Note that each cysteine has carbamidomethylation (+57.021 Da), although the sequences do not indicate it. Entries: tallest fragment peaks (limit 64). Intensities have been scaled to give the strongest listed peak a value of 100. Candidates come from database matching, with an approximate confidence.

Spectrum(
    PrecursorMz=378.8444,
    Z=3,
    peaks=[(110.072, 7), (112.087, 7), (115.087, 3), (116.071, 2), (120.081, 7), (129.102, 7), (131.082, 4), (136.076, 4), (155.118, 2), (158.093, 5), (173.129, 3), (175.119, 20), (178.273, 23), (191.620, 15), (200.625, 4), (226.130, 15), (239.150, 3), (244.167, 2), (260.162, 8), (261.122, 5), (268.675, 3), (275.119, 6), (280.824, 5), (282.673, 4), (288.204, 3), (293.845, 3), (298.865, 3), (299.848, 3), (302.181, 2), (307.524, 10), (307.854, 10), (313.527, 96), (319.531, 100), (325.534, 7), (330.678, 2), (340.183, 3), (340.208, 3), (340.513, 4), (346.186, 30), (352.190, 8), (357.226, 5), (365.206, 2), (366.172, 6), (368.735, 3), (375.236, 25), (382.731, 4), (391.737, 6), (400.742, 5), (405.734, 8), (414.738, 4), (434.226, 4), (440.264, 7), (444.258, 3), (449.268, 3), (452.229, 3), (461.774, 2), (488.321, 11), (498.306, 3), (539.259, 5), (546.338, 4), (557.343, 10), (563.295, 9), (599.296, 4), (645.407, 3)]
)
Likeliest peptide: RS[+79.9663]RS[+79.9663]ISLR, confident
PTMs: phosphorylation on S2 and phosphorylation on S4
Monoisotopic mass: 1133.5108 Da
Residues the ladder does not order: R1-S4
Identified fragments: {"175.119": "y1", "288.204": "y2", "375.236": "y3", "488.321": "y4", "158.093": "y1-17", "357.226": "y3-18", "557.343": "y5-98", "226.130": "b2-98", "191.620": "b3-98(2+)", "275.119": "b4-98(2+)", "452.229": "a3", "346.186": "precursor-98(3+)", "112.087": "immonium R-17"}

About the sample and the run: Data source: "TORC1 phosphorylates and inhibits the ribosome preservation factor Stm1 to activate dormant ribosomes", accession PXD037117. Species listed for the study: Saccharomyces cerevisiae and Homo sapiens. Acquisition instrument: Orbitrap Fusion Lumos.